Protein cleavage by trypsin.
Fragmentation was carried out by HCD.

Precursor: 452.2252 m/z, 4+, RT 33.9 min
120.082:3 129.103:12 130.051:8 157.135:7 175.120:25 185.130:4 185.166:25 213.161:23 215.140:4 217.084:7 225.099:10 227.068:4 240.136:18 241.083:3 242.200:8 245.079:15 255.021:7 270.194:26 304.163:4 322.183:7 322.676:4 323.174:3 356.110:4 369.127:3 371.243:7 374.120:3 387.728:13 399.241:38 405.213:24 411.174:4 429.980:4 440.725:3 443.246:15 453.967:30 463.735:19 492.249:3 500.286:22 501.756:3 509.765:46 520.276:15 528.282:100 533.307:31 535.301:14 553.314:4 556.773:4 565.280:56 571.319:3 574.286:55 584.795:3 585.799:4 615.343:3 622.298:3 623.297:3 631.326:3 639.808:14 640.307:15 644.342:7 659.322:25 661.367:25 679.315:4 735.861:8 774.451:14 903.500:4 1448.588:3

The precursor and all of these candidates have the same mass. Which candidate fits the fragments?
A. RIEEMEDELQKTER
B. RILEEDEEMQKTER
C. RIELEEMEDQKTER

Select A (RIEEMEDELQKTER). Matching the b and y ions to the spectrum gives 15 for A, 6 for B and 7 for C.

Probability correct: 99%
Fragment annotation:
| m/z | ion |
|---|---|
| 528.282 | b4 |
| 565.280 | y9-18^2 |
| 574.286 | y9^2 |
| 509.765 | y8^2 |
| 399.241 | b3 |
| 533.307 | y4 |
| 270.194 | b2 |
| 175.120 | y1 |
| 661.367 | y5 |
| 659.322 | b5 |
| 405.213 | y3 |
| 500.286 | a4 |
| 640.307 | y10^2 M+1 |
| 443.246 | y7-18^2 |
| 245.079 | int. ED |
| 639.808 | y10^2 |
| 774.451 | y6 |
| 387.728 | y6^2 |
| 242.200 | a2 |
| 322.183 | y5-18^2 |
| 644.342 | y5-17 |
| 217.084 | int. ED-28 |
| 371.243 | a3 |
| 903.500 | y7 |
| 322.676 | y5-17^2 |
| 356.110 | int. EDE-18 |
| 227.068 | int. ED-18 |
| 304.163 | y2 |
| 631.326 | a5 |
| 374.120 | int. EDE |